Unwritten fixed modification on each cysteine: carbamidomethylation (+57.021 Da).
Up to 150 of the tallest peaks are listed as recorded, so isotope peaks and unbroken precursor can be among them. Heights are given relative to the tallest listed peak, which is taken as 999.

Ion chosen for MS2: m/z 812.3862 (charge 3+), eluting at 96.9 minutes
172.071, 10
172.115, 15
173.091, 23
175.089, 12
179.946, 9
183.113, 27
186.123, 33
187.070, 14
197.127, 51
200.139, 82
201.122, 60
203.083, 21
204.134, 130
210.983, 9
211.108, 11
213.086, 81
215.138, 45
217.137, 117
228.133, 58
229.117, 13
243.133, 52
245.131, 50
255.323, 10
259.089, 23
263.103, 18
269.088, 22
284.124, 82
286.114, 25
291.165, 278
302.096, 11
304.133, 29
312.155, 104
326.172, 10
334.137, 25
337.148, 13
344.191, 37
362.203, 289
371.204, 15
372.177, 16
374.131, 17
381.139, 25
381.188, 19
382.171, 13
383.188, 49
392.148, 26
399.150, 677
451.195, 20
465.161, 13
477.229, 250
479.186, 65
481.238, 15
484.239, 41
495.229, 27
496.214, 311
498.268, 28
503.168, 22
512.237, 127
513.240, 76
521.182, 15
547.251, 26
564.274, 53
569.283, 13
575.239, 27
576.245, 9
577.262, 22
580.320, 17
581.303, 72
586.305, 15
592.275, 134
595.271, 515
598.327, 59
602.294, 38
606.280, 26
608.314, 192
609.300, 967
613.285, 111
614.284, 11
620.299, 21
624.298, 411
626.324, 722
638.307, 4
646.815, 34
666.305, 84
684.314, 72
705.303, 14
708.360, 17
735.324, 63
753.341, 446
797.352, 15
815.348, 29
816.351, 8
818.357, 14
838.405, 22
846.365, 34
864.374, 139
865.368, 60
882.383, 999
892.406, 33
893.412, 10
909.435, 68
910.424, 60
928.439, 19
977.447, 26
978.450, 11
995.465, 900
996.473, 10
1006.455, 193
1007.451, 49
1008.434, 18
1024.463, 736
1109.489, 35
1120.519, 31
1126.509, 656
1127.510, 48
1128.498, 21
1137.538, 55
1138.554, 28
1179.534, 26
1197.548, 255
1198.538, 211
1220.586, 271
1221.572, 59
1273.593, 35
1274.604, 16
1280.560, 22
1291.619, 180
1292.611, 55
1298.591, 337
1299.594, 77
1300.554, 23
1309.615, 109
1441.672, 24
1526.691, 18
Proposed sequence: QVGNNIPDADITAMIEEFDASGK (99%)
Mass error: +1.9 ppm | Share of listed intensity explained: 82% | Protein: Calmodulin (SMACR_00692, A0A8S8ZWS0) | Position in protein: 140-162 | Taxon: Sordaria macrospora | Precursor neutral mass: 2434.137 Da | Stretches of unproven order: Q1-V2, G3-I6, P7-D8, G22-K23
Fragment assignments: 172.071 int. GN | 173.091 y4-NH3++ | 175.089 int. AM-CO | 186.123 y2-H2O | 187.070 int. DA | 197.127 int. IT-H2O | 200.139 a2 | 201.122 int. DI-CO | 203.083 int. AM | 204.134 y2 | 211.108 b2-NH3 | 213.086 int. PD | 215.138 int. IT | 217.137 int. MI-CO | 228.133 b2 | 229.117 int. DI | 243.133 int. IE | 245.131 int. MI | 263.103 int. FD | 284.124 int. PDA | 286.114 int. GNN | 291.165 y3 | 302.096 int. DAD | 304.133 int. TAM | 326.172 int. IPD | 334.137 int. FDA | 344.191 y4-H2O | 362.203 y4 | 372.177 int. IEE | 374.131 int. EFD-H2O | 381.188 b4-H2O | 382.171 b4-NH3 | 392.148 int. EFD | 399.150 int. PDAD | 477.229 y5 | 495.229 b5-H2O | 496.214 b5-NH3 | 512.237 int. PDADI | 513.240 int. PDADI M+1 | 598.327 a6 | 606.280 y6-H2O | 608.314 b6-H2O | 609.300 b6-NH3 | 613.285 int. PDADIT | 614.284 int. PDADIT M+1 | 624.298 y6 | 626.324 b6 | 735.324 y7-H2O | 753.341 y7 | 838.405 b8 | 864.374 y8-H2O | 882.383 y8 | 892.406 b9-NH3 | 893.412 b9-NH3 M+1 | 909.435 b9 | 977.447 y9-H2O | 978.450 y9-H2O M+1 | 995.465 y9 | 996.473 a10 | 1006.455 b10-H2O | 1007.451 b10-H2O M+1 | 1024.463 b10 | 1109.489 y10-NH3 | 1120.519 b11-NH3 | 1126.509 y10 | 1127.510 y10 M+1 | 1179.534 y11-H2O | 1197.548 y11 | 1220.586 b12-H2O | 1221.572 b12-NH3 | 1291.619 b13-H2O | 1298.591 y12 | 1299.594 y12 M+1 | 1526.691 y14

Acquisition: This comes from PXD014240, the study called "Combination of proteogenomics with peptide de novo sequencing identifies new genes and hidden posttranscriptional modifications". Organism of origin: Sordaria macrospora. Conditions of this sample: strain: R19027 (wild type); genotype: wild type; genome: PRJNA391581; material: mycelium; time: 7 days; medium: BMM liquid medium; method: trypsin digestion, pH 8. The protease here was trypsin.